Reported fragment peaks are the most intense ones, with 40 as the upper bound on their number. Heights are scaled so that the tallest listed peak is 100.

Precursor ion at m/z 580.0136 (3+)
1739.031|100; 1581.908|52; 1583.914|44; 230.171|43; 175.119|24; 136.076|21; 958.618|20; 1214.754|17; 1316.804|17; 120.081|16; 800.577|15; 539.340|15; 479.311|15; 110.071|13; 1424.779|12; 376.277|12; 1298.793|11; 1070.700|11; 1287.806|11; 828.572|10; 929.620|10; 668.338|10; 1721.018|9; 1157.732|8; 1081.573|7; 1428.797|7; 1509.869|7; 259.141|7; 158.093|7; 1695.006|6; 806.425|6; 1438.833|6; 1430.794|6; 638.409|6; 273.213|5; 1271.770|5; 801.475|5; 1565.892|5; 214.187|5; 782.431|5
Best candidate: (+229.16)-AK(+229.16)GLEISGTFTR (secure, 99%)
PTMs: a TMT 6/10/11-plex tag on the N-terminus and a TMT 6/10/11-plex tag on K2 | Elemental formula: C72[13C]8H134N18[15N]2O22 | Monoisotopic mass: 1737.0191 Da | Mass error: -0.1 ppm | Bonds covered: 6 of 11 | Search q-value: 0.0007 | Source protein: AP-1 complex subunit beta-1 (AP1B1, Q10567) | Location: 729-740 | Protein's organism: Homo sapiens | Observed mass: 1737.019 Da | Stretches of unproven order: A1-L4, T9-T11
Peaks accounted for:
1739.031|100 = ?; 1581.908|52 = ?; 1583.914|44 = ?; 230.171|43 = whole tag; 175.119|24 = y1+; 136.076|21 = ?; 958.618|20 = ?; 1214.754|17 = b8+; 1316.804|17 = ?; 120.081|16 = imm F; 800.577|15 = a4+; 539.340|15 = ?; 479.311|15 = b5++; 110.071|13 = ?; 1424.779|12 = ?; 376.277|12 = ?; 1298.793|11 = ?; 1070.700|11 = b6+; 1287.806|11 = ?; 828.572|10 = b4+; 929.620|10 = ?; 668.338|10 = y6+; 1721.018|9 = ?; 1157.732|8 = b7+; 1081.573|7 = ?; 1428.797|7 = ?; 1509.869|7 = ?; 259.141|7 = y2-NH3+; 158.093|7 = y1-NH3+; 1695.006|6 = ?; 806.425|6 = ?; 1438.833|6 = ?; 1430.794|6 = ?; 638.409|6 = ?; 273.213|5 = a1+; 1271.770|5 = ?; 801.475|5 = ?; 1565.892|5 = ?; 214.187|5 = ?; 782.431|5 = ?

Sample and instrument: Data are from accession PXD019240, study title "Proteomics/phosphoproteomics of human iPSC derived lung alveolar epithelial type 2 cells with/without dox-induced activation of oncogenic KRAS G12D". organism=Homo sapiens. Recorded for this sample: strain: iPSC line with NKX2-1 GFP and SFTPC tdTomato reporters; material: iPSC-derived alveolar epithelial type 2 cells; genotype: doxycycline-inducible KRAS G12D in AAVS1; extract: whole proteome; tmt mix: doxycycline vs vehicle. Proteolysis: trypsin. Instrument = Q Exactive HF-X. The peak lists were processed by MaxQuant, which moves fragments of known charge to their 1+ m/z.